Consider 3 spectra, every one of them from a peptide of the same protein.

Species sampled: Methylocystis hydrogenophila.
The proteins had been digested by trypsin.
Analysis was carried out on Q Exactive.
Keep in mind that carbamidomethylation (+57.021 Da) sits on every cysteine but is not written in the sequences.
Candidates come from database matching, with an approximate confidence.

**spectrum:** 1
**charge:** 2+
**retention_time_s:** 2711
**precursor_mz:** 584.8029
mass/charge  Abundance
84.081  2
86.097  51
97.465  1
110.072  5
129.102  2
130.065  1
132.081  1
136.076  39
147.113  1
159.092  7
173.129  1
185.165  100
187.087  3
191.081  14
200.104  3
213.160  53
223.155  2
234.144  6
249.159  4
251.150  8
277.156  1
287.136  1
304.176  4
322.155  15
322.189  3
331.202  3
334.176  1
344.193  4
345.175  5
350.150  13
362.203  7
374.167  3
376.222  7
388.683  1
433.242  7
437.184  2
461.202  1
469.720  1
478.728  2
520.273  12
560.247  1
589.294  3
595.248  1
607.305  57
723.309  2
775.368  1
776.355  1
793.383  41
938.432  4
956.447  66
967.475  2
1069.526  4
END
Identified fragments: 147.113 (y1); 234.144 (y2); 362.203 (y3); 433.242 (y4); 520.273 (y5); 607.305 (y6); 793.383 (y7); 956.447 (y8); 478.728 (y8++); 1069.526 (y9); 213.160 (b2); 376.222 (b3); 129.102 (y1-H2O); 344.193 (y3-H2O); 345.175 (y3-NH3); 589.294 (y6-H2O); 775.368 (y7-H2O); 776.355 (y7-NH3); 388.683 (y7-NH3++); 938.432 (y8-H2O); 469.720 (y8-H2O++); 185.165 (a2); 200.104 (internal AQ); 249.159 (internal IY-CO); 277.156 (internal IY); 287.136 (internal SAQ); 322.155 (internal YW-CO); 350.150 (internal YW); 374.167 (internal SSAQ); 437.184 (internal YWS); 84.081 (immonium K-NH3); 86.097 (immonium L/I); 136.076 (immonium Y); 159.092 (immonium W)
Candidate: VIYWSSAQSK
Assignment confidence: firm, 99%
Other possibilities: none found

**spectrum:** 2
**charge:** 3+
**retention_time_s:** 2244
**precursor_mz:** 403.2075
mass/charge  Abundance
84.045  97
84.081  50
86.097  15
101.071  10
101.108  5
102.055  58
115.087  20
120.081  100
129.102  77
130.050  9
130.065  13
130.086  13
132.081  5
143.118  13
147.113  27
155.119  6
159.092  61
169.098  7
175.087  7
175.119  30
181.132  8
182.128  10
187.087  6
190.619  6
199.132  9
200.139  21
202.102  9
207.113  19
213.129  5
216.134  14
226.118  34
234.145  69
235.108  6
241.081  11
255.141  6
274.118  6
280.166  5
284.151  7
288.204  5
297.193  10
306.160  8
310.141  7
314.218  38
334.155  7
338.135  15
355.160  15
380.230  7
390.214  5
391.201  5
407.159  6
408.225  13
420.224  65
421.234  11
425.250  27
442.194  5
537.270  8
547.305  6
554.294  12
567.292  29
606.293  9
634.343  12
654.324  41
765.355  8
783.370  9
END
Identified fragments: 147.113 (y1); 234.145 (y2); 420.224 (y3); 567.292 (y4); 284.151 (y4++); 654.324 (y5); 783.370 (y6); 200.139 (b2); 297.193 (b3); 425.250 (b4); 213.129 (b4++); 554.294 (b5); 129.102 (y1-H2O); 130.086 (y1-NH3); 216.134 (y2-H2O); 202.102 (y3-NH3++); 765.355 (y6-H2O); 182.128 (b2-H2O); 280.166 (b3-NH3); 408.225 (b4-NH3); 537.270 (b5-NH3); 101.108 (a1); 169.098 (internal AP); 207.113 (internal SF-CO); 226.118 (internal PQ); 235.108 (internal SF); 274.118 (internal WS); 306.160 (internal FW-CO); 334.155 (internal FW); 355.160 (internal PQE); 442.194 (internal PQES); 84.045 (immonium E-H2O); 84.081 (immonium K-NH3); 101.071 (immonium Q); 102.055 (immonium E); 120.081 (immonium F); 159.092 (immonium W)
Candidate: KAPQESFWSK
Assignment confidence: firm, 99%
Other possibilities: none found

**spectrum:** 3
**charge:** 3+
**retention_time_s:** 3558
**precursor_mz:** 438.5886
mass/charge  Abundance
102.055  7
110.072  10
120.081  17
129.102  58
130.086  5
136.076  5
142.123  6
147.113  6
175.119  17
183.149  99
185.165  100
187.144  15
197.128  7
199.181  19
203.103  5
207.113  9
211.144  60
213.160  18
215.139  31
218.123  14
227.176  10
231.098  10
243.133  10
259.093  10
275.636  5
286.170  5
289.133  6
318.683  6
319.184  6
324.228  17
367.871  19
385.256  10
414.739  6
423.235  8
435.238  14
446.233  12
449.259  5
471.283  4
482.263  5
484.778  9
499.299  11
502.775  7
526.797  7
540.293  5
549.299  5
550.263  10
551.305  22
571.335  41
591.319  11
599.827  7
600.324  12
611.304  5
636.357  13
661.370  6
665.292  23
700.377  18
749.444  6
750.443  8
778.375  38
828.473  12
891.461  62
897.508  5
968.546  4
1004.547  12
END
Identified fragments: 147.113 (y1); 435.238 (y3); 218.123 (y3++); 550.263 (y4); 275.636 (y4++); 665.292 (y5); 778.375 (y6); 891.461 (y7); 446.233 (y7++); 1004.547 (y8); 502.775 (y8++); 551.305 (y9++); 367.871 (y9+++); 213.160 (b2); 129.102 (y1-H2O); 130.086 (y1-NH3); 185.165 (a2); 324.228 (internal IPI)
Candidate: VIPIIIDDCKK
Assignment confidence: firm, 99%
Other possibilities: none found

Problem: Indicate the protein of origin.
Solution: Probable acid stress chaperone HdeA (hdeA, A0ABX6EJ50, Methylocystis rosea).

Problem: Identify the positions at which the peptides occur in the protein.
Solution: VIYWSSAQSK (46-55), VIPIIIDDCKK (72-82), KAPQESFWSK (82-91).

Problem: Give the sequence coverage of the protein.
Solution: A total of 30 of 110 residues (27%).